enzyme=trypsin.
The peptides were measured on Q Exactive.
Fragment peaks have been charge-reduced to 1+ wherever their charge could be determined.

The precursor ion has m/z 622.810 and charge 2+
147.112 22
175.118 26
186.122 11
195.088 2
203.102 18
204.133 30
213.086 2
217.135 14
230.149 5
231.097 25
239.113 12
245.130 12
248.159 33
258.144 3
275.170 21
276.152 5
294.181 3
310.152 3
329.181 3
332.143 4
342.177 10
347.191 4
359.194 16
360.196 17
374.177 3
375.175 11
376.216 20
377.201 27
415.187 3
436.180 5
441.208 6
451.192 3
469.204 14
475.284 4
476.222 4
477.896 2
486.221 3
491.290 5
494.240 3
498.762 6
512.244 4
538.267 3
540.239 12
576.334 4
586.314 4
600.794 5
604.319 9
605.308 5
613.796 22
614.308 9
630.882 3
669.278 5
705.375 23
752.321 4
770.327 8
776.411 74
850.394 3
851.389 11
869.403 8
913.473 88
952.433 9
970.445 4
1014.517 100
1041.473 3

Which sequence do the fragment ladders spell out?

Taking the precursor at m/z 622.810 with its charge of 2+, we get a neutral mass of 1243.605 Da.

Take water plus a proton (19.018) as the start and read the y series from the C-terminus:
y1 147.112: +128.094 = K
y2 204.133: +57.021 = G
y3 275.170: +71.037 = A
y4 376.216: +101.046 = T
y5 475.284: +99.068 = V
y6 576.334: +101.050 = T
y7 705.375: +129.041 = E
y8 776.411: +71.036 = A
y9 913.473: +137.062 = H
y10 1014.517: +101.044 = T
Last y ion to whole peptide (MH+): 230.10 = a gap that may be E + T, or M + V (this step gives no order)

From a start of one proton (1.007), the b ions read from the N-terminal end:
b2 231.097: +230.090 = a gap that may be E + T, or M + V (this step gives no order)
b3 332.143: +101.046 = T
b4 469.204: +137.061 = H
b5 540.239: +71.035 = A
b6 669.278: +129.039 = E
b7 770.327: +101.049 = T
b8 869.403: +99.076 = V
b9 970.445: +101.042 = T
b10 1041.473: +71.028 = A
How far from the last b ion to MH+ minus water? 185.13 = a gap that may be G + K (this step gives no order)

That gives [230.090 Da]THAETVTAGK; these steps do not settle the rest.

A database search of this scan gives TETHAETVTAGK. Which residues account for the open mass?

TE weighs 230.090, for the gap of 230.090.
Peptide mass: 1243.604 Da (calculated).

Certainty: confident
Marked peaks: [(147.112, "y1"), (204.133, "y2"), (275.170, "y3"), (376.216, "y4"), (475.284, "y5"), (576.334, "y6"), (705.375, "y7"), (776.411, "y8"), (913.473, "y9"), (1014.517, "y10"), (231.097, "b2"), (332.143, "b3"), (469.204, "b4"), (540.239, "b5"), (669.278, "b6"), (770.327, "b7"), (869.403, "b8"), (970.445, "b9"), (1041.473, "b10"), (186.122, "y2-H2O"), (258.144, "y3-NH3"), (359.194, "y4-NH3"), (498.762, "y10-H2O++"), (213.086, "b2-H2O"), (451.192, "b4-H2O"), (752.321, "b7-H2O"), (851.389, "b8-H2O"), (952.433, "b9-H2O"), (512.244, "b10-H2O++"), (203.102, "a2"), (441.208, "a4"), (613.796, "prec-H2O++"), (239.113, "int. TH"), (310.152, "int. THA"), (329.181, "int. VTAG")]